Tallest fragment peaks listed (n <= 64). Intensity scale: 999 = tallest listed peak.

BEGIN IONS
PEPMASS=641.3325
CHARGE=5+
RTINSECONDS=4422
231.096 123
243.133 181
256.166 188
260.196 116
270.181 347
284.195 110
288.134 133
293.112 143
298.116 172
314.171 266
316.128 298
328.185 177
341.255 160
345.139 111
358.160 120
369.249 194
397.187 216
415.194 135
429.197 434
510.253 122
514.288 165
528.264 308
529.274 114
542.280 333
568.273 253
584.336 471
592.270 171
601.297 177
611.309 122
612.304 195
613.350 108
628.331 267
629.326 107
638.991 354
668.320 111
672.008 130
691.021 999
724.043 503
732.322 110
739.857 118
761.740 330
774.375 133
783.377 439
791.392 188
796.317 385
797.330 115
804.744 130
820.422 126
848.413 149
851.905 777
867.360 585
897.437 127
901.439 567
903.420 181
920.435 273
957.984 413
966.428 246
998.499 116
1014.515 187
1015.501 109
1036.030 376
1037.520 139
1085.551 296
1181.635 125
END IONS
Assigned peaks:
260.196  y2 +IK
820.422  y6
1085.551  y9 +AGH
739.857  y13++
783.377  y14++ +S
851.905  y15++ +H
568.273  y15+++
901.439  y16++ +V
601.297  y16+++
957.984  y17++ +I
638.991  y17+++
672.008  y18+++ +V
1036.030  y19++ +G
691.021  y19+++
724.043  y20+++ +V
761.740  y21+++ +L
804.744  y22+++ +E
284.195  b3 +VAL
514.288  b5 +TE
628.331  b6 +N
791.392  b7 +Y
920.435  b8 +E
611.309  b6-NH3
1015.501  b9-H2O
231.096  internal TE
243.133  internal EL
256.166  internal VGV
270.181  internal LVG
293.112  internal YE
345.139  internal TEN
369.249  internal LVGV
Best hit: VALTENYELVGVIVHSGQAHAGHYYSFIK
Certainty: 0.99
Modified residues: none | Formula: C148H220N38O42 | Theoretical neutral mass: 3201.6247 Da | Mass error: +0.4 ppm | Backbone bonds with an ion: 16 of 28 | Species: Homo sapiens | Precursor neutral mass: 3201.626 Da

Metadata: Sample: Homo sapiens. The sample: strain: HEK293; material: cell lysate; extract: GFP-Trap affinity pull-down. Enzymatic digestion was performed using trypsin. Tandem mass spectra were obtained on Q Exactive HF-X by means of HCD fragmentation.